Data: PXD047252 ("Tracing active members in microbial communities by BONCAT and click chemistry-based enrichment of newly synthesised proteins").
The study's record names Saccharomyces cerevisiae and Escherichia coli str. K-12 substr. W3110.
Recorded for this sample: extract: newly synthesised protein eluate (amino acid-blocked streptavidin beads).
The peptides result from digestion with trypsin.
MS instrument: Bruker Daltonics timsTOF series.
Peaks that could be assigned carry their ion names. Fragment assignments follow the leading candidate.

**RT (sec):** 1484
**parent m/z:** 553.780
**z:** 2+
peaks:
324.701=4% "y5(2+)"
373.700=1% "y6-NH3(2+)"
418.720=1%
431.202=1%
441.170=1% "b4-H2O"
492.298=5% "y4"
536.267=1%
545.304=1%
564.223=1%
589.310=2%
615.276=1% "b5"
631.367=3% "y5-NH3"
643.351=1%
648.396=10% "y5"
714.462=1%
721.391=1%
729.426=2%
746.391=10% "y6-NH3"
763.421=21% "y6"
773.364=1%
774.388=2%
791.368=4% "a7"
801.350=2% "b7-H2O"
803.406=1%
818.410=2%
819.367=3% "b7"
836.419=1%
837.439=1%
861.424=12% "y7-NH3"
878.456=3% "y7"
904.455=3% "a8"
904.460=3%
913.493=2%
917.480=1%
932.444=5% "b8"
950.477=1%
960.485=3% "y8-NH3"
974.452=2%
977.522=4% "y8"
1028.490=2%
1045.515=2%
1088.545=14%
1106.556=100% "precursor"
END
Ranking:
#1 EVDDRGFIR | 0.99
Mods: none
Theoretical neutral mass: 1105.5516 Da
Intensity explained: 80%
Cleavages seen: 7 of 8
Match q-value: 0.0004
Protein: Dihydrolipoyl dehydrogenase (lpdA, P0A9P2)
Protein positions: 288-296
Observed mass: 1105.545 Da
Cleavage: one end was not made by the enzyme
Stretches of unproven order: G6-F7